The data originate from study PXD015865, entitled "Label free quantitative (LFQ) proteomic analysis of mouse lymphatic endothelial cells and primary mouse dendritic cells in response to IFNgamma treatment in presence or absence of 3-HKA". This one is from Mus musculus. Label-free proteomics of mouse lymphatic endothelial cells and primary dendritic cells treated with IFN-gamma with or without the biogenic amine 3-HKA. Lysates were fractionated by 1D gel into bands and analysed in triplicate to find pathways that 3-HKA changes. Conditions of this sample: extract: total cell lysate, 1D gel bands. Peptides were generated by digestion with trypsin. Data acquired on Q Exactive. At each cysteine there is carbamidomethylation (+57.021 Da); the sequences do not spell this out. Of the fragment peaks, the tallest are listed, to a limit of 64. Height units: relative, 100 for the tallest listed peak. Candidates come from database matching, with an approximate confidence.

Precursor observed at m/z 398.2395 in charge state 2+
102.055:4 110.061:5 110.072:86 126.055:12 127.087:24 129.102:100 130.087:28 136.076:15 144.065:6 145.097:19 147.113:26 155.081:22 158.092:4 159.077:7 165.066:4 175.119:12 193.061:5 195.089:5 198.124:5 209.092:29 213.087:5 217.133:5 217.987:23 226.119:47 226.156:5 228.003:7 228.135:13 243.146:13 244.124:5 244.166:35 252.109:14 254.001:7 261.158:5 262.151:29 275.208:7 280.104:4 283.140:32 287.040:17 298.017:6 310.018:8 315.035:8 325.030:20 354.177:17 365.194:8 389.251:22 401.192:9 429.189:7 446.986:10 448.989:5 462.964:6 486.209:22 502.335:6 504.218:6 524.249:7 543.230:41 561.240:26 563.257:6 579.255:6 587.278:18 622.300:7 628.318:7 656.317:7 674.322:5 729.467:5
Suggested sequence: (+26)-AGAGAVVPK, 0.90
Modified residues: an acetaldehyde adduct on the N-terminus | Monoisotopic mass: 794.4650 Da | Mass error: -0.7 ppm | Intensity explained: 36% | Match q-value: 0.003 | Organism: Mus musculus | Stretches of unproven order: A1-G2
Peak labels:
* 147.113 = y1
* 244.166 = y2
* 155.081 = b2
* 226.119 = b3
* 283.140 = b4
* 354.177 = b5
* 129.102 = y1-H2O
* 130.087 = y1-NH3
* 226.156 = y2-H2O
* 127.087 = a2
* 198.124 = a3
* 228.135 = int GAV